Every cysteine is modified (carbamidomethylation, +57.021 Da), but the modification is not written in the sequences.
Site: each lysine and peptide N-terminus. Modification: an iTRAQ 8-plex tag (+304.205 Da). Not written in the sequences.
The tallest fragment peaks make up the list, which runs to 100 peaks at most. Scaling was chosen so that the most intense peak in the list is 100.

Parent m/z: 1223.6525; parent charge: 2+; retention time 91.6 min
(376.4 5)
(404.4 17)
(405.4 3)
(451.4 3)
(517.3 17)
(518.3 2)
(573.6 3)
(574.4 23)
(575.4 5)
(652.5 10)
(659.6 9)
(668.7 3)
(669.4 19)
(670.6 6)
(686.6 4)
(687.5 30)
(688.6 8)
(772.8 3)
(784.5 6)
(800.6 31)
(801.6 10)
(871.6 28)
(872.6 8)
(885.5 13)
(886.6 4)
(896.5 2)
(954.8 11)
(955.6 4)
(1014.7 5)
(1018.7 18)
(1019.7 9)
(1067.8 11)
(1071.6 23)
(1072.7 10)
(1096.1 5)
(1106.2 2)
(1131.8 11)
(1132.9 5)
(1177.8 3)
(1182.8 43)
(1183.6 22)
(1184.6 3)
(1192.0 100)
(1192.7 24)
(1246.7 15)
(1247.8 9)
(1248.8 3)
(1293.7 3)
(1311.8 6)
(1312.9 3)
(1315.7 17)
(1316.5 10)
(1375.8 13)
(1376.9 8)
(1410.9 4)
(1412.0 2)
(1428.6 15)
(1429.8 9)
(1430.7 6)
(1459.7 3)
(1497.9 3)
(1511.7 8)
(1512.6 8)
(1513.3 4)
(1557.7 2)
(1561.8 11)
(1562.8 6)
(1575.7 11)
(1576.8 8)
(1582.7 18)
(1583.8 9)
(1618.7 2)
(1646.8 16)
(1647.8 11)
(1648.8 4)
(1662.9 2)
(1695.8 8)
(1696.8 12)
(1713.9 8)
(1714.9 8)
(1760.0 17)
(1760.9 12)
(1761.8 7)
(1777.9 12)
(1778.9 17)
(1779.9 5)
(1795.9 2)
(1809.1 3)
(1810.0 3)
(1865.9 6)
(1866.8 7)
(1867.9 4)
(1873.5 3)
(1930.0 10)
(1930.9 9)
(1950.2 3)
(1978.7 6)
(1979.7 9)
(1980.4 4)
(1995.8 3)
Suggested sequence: VLGILAM(+15.99)IDEGETDW(+31.99)K, good
Modified residues: oxidation on M7 and dioxidation on W15 | Chemical formula: C94[13C]14H176N24[15N]2O35S | Intensity explained: 53% | Protein: inorganic diphosphatase (Ppa1, Q499R7) | Observed mass: 2445.290 Da | Order not fixed by the main ion series: none
Fragment annotation:
376.4 a1
404.4 b1
405.4 b1 iso1
451.4 y1
517.3 b2
518.3 b2 iso1
574.4 b3
575.4 b3 iso1
652.5 y2-NH3
669.4 y2
670.6 y2 iso1
687.5 b4
688.6 b4 iso1
784.5 y3
800.6 b5
801.6 b5 iso1
871.6 b6
872.6 b6 iso1
885.5 y4
886.6 y4 iso1
1014.7 y5
1018.7 b7
1019.7 b7 iso1
1071.6 y6
1072.7 y6 iso1
1131.8 b8
1132.9 b8 iso1
1246.7 b9
1247.8 b9 iso1
1315.7 y8
1316.5 y8 iso1
1375.8 b10
1376.9 b10 iso1
1428.6 y9
1429.8 y9 iso1
1557.7 y10-H2O
1561.8 b12
1562.8 b12 iso1
1575.7 y10
1576.8 y10 iso1
1646.8 y11
1647.8 y11 iso1
1662.9 b13
1760.0 b14-H2O or y12
1777.9 b14
1930.0 y14
1930.9 y14 iso1

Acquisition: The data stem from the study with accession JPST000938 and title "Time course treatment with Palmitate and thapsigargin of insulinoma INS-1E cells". Organism of origin: Rattus rattus. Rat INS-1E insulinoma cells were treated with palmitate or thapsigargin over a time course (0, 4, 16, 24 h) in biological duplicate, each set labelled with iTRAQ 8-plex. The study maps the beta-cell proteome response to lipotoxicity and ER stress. Sample conditions: material: INS-1E insulinoma cells; strain: INS-1E. Proteolytic enzyme: trypsin. Instrument and fragmentation method: LTQ Orbitrap Velos, CID. Low-resolution MS/MS; allow 0.5 m/z on fragment masses.